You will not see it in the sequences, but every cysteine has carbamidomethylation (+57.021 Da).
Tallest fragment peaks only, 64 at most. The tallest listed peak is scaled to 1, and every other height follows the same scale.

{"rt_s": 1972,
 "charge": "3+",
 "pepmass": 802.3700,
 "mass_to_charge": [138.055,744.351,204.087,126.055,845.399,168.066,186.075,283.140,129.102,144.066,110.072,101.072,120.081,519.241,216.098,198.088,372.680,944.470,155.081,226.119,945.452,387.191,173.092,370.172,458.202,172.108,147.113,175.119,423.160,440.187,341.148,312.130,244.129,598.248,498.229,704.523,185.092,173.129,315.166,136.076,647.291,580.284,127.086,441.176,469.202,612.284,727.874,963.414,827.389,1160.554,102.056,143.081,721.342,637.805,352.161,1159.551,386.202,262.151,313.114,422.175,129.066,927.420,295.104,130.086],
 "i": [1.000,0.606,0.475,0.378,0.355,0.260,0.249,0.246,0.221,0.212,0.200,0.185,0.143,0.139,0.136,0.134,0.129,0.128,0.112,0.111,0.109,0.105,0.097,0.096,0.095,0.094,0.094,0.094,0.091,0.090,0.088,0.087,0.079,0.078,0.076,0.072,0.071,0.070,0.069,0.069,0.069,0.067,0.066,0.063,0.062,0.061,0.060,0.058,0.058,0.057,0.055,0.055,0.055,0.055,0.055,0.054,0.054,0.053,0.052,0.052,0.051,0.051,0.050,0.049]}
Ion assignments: {"101.07": "a1", "102.06": "E immonium", "120.08": "F immonium", "129.10": "y1-H2O", "130.09": "y1-NH3", "147.11": "y1", "283.14": "int. PGQ", "312.13": "b4-H2O", "313.11": "b4-NH3", "315.17": "int. SQV", "341.15": "int. PQD", "370.17": "int. GSQP", "372.68": "y6++", "386.20": "y3-H2O", "387.19": "y3-NH3", "440.19": "b5-H2O", "441.18": "b5-NH3", "458.20": "b5", "469.20": "int. PQDQ", "498.23": "int. PGQSQ", "519.24": "y4", "580.28": "y10++", "598.25": "int. PQDQE", "647.29": "y5", "721.34": "y13++", "744.35": "y6", "827.39": "y7-H2O", "845.40": "y7", "944.47": "y8", "963.41": "b10", "1159.55": "y10", "1160.55": "y10 isotope"}
Candidate: QGGSQPSSFSPGQSQVTPQDQEK at M+1
P(correct): 85%
Lower-ranked matches: -
Formula: C99H154N30O40
Explained intensity: 44%
Bond coverage: 9 of 22
Observed mass: 2404.088 Da (M+1 peak)
Order taken from the database: Q1-Q5, P6-S10, P11-Q13, S14-Q15, D20-E22

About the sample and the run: The material is from Homo sapiens. Experimental condition: material: peripheral blood mononuclear cells; treatment: untreated control; extract: nuclear proteins; method: Q Exactive LC-MS/MS. The enzyme used for digestion was trypsin. Fragmentation: HCD.